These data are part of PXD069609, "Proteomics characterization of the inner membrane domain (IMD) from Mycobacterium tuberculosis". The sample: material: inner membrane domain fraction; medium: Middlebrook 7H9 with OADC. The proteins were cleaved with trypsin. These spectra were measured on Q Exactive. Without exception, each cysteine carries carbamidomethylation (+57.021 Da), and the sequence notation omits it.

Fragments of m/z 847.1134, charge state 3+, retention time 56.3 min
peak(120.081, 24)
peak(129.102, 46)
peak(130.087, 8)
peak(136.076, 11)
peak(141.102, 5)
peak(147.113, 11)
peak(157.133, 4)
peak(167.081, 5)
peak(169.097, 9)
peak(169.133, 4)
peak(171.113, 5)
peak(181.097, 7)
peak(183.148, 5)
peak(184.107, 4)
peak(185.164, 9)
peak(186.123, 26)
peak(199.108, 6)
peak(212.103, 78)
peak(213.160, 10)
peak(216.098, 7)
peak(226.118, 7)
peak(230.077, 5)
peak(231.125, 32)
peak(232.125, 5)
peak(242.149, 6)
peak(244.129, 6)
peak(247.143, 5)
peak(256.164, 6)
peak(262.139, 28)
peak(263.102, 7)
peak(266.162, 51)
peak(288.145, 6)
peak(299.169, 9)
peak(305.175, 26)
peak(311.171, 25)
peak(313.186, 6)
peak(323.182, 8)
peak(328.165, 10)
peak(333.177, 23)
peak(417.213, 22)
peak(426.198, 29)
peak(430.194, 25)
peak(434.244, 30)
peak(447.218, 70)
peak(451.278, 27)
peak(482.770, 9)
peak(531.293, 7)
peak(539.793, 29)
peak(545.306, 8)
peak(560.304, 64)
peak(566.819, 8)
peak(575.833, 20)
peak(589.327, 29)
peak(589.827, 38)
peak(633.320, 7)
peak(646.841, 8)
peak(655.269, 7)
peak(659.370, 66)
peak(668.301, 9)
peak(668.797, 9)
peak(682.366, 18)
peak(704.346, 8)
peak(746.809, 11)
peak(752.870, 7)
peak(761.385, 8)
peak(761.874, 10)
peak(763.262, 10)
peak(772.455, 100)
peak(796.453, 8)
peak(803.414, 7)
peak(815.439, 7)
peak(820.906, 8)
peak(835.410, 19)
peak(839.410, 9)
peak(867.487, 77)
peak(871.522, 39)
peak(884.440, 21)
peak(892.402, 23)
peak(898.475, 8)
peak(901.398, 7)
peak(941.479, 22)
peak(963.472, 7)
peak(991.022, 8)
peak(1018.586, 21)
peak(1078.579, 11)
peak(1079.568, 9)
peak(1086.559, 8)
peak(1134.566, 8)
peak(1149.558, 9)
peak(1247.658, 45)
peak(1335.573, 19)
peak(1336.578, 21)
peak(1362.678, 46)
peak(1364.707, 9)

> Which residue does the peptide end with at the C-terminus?
Lysine (K)

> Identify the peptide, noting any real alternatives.
GKHKPTFAPNVDGGDFVIVINADK
How sure: 0.99

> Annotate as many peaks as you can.
  120.08 imm F
  129.10 y1-H2O
  130.09 y1-NH3
  147.11 y1
  169.10 b2-NH3
  171.11 int(PT-CO)
  181.10 int(PT-H2O)
  184.11 int(PN-CO)
  185.16 int(VI-CO)
  186.12 b2
  199.11 int(PT)
  212.10 int(PN)
  213.16 int(VI)
  230.08 int(DGG)
  244.13 y2-H2O
  247.14 int(FV)
  262.14 y2
  263.10 int(DF)
  266.16 int(KH)
  299.17 int(INA)
  305.18 b3-H2O
  311.17 int(PNV)
  323.18 b3
  333.18 y3
  417.21 int(PTFA)
  426.20 int(PNVD)
  430.19 y4-NH3
  434.24 b8++
  447.22 y4
  451.28 b4
  482.77 b9++
  539.79 b10++
  560.30 y5
  589.33 b11++
  589.83 b11++ iso1
  646.84 b12++
  659.37 y6
  772.46 y7
  796.45 b7
  867.49 b8
  871.52 y8
  884.44 b17++
  1018.59 y9
  1078.58 b10
  1079.57 b10 iso1
  1247.66 y12
  1362.68 y13

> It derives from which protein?
Large ribosomal subunit protein uL13 (rplM, P9WHE1), residues 38 to 61.

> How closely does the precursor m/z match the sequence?
The theoretical value, m/z 847.1150, yields a relative error of -1.8 ppm.